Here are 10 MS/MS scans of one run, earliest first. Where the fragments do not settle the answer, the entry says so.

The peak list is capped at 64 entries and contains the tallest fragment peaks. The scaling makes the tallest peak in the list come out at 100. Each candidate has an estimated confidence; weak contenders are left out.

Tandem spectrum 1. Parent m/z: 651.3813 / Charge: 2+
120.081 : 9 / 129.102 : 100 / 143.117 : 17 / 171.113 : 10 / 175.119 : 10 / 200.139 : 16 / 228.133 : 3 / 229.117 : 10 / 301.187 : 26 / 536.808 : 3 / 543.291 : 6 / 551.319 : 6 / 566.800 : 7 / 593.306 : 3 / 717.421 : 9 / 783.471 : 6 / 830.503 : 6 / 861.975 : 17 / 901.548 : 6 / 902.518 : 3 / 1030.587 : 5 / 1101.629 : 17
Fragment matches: 175.119 is y_1, 717.421 is y_6, 830.503 is y_7, 901.548 is y_8, 1030.587 is y_9, 1101.629 is y_10, 551.319 is y_10(2+), 200.139 is b_2
Best hit: AKAEALVDKLSR selected as M+1
Match probability: 0.99
Monoisotopic mass: 1299.7510 Da

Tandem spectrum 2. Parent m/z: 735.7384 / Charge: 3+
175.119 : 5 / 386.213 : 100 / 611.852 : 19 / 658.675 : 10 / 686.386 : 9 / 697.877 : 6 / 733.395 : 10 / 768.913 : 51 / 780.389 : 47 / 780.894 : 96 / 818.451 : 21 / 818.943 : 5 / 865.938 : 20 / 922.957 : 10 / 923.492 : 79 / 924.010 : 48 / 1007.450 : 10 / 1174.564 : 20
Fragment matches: 175.119 is y_1, 611.852 is y_11(2+), 697.877 is y_13(2+), 733.395 is y_14(2+), 768.913 is y_15(2+), 818.451 is y_16(2+)
Best hit: ISASPLVAAGDTPGQQARPLVR selected as M+1
Match probability: 0.90
Monoisotopic mass: 2203.2073 Da

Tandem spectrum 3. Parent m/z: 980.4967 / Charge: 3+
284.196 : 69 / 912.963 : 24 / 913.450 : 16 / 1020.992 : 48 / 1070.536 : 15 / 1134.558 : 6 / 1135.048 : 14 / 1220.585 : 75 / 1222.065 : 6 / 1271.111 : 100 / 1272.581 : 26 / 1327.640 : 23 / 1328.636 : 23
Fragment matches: 912.963 is y_16(2+), 1020.992 is y_18(2+), 1070.536 is y_19(2+), 1134.558 is y_20(2+), 1220.585 is y_22(2+), 1271.111 is y_23(2+), 1327.640 is y_24(2+), 284.196 is b_3
Best hit: GLIITGDQVTDAQASFDEHGRPQVNIR selected as M+2
Match probability: 0.90
Monoisotopic mass: 2936.4740 Da

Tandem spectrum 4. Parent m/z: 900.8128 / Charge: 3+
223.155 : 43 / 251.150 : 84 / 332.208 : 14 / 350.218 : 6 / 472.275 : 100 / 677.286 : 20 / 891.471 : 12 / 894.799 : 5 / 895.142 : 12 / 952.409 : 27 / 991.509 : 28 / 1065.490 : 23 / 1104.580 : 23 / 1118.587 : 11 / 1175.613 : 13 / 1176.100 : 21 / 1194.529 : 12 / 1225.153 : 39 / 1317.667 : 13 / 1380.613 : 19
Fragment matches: 1118.587 is y_20(2+), 1175.613 is y_21(2+), 1225.153 is y_22(2+), 251.150 is b_2, 350.218 is b_3, 332.208 is b_3-H2O, 223.155 is a_2, 894.799 is precursor-NH3(3+), 895.142 is precursor-NH3(3+) isotope
Best hit: HLVNLEVVNTYEGTHDVHALILGR selected as M+1
Match probability: 0.60

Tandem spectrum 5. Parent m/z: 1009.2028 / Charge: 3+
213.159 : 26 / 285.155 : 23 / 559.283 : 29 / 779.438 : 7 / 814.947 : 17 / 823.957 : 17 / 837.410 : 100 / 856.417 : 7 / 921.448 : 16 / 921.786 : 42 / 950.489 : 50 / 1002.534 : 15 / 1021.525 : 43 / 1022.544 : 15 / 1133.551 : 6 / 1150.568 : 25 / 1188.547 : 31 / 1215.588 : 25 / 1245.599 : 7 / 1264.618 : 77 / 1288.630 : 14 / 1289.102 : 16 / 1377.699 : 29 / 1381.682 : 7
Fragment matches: 837.410 is y_7, 950.489 is y_8, 1021.525 is y_9, 1150.568 is y_10, 1264.618 is y_11, 1377.699 is y_12, 213.159 is b_2, 823.957 is b_16(2+), 1133.551 is y_10-NH3, 779.438 is b_15-H2O(2+), 814.947 is b_16-H2O(2+), 1002.534 is precursor-H2O(3+)
Best hit: IVLEKPIGHSLESATAINEAIGTVFEER selected as M+2
Match probability: 0.85
Monoisotopic mass: 3022.5975 Da

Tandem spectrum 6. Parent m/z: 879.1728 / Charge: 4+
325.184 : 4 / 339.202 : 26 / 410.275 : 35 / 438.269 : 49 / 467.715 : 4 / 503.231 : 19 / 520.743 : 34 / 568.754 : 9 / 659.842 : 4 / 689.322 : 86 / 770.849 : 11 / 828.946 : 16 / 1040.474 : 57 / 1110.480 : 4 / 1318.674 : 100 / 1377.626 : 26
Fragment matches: 1040.474 is y_9, 520.743 is y_9(2+), 467.715 is b_9(2+), 503.231 is b_10(2+), 568.754 is b_11(2+), 1377.626 is b_13, 689.322 is b_13(2+)
Best hit: ATDHIAGMHAMIQTLIDKGYAYAPGNGDVYYR selected as M+1
Match probability: 0.60

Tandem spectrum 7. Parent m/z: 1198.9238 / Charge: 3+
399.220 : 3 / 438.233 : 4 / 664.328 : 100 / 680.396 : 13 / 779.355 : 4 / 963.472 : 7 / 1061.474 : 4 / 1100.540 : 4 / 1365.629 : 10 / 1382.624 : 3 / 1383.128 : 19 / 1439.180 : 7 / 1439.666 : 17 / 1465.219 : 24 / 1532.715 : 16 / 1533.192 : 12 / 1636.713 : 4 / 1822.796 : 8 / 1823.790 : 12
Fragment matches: 438.233 is y_4, 664.328 is y_6, 779.355 is y_7, 963.472 is y_9, 1100.540 is y_10, 1061.474 is y_20(2+), 1382.624 is y_26(2+), 1439.180 is y_27(2+), 1465.219 is b_28(2+), 399.220 is b_4-H2O, 1383.128 is y_26(2+) isotope
Best hit: TTLTLSVIAEAQKN(deam)GATC(cam)AFVDAEHALDPEYAGK selected as M+2
Match probability: 0.55

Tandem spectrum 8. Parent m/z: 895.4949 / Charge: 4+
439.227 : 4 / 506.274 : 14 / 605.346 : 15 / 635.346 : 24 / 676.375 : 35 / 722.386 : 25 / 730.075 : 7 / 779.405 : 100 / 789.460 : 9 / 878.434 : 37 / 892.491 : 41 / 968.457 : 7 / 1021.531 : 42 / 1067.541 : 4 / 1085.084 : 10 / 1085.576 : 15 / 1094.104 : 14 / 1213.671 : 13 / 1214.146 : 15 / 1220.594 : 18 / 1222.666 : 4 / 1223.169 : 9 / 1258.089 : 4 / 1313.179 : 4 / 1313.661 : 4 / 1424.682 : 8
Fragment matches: 439.227 is y_3, 635.346 is y_5, 722.386 is y_6, 779.405 is y_7, 892.491 is y_8, 1021.531 is y_9, 1085.084 is y_20(2+), 1094.104 is b_21(2+), 1222.666 is b_24(2+), 676.375 is b_7-NH3, 789.460 is b_8-NH3, 1085.576 is b_21-NH3(2+), 1213.671 is b_24-H2O(2+), 1214.146 is b_24-NH3(2+), 1223.169 is b_24(2+) isotope
Best hit: AKAPPLDLKAPGLHMVLFADTLGSLEIGSPVTYR selected as M+1
Match probability: 0.90
Monoisotopic mass: 3576.9378 Da

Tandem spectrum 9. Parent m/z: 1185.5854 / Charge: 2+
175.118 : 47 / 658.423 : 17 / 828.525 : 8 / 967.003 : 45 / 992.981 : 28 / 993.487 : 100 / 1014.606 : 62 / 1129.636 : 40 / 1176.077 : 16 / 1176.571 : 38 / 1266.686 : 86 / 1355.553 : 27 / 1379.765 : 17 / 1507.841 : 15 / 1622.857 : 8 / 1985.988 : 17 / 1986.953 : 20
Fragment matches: 175.118 is y_1, 658.423 is y_5, 828.525 is y_7, 1014.606 is y_8, 1129.636 is y_9, 1266.686 is y_10, 1379.765 is y_11, 1507.841 is y_12, 1622.857 is y_13, 967.003 is y_15(2+), 1355.553 is b_11, 1176.077 is precursor-H2O(2+), 1176.571 is precursor-NH3(2+)
Best hit: YASDYFDQLHDWAVELIKR selected as M+1
Match probability: 0.99
Monoisotopic mass: 2368.1488 Da

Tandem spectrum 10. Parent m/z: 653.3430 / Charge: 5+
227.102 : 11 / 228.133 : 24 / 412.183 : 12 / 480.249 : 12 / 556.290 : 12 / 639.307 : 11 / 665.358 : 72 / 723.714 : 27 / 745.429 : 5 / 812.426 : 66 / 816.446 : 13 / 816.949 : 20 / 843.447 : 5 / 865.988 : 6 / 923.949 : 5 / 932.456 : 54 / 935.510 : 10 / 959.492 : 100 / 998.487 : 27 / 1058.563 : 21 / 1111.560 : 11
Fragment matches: 665.358 is y_6, 812.426 is y_7, 959.492 is y_8, 480.249 is y_8(2+), 1058.563 is y_9, 723.714 is y_20(3+), 228.133 is b_2, 639.307 is b_6, 227.102 is internal-PE, 412.183 is internal-PEAN
Best hit: NIPEANLNNILDRVGAVDGDIVFFGADKFK selected as M+1
Match probability: 0.80

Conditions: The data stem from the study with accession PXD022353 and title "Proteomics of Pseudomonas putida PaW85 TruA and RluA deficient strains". The origin of the sample is Pseudomonas putida KT2440. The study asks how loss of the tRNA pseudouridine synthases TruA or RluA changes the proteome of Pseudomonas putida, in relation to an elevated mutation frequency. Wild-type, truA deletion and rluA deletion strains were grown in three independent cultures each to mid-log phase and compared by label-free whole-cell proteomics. Enzyme: trypsin. MS/MS acquired on LTQ Orbitrap XL.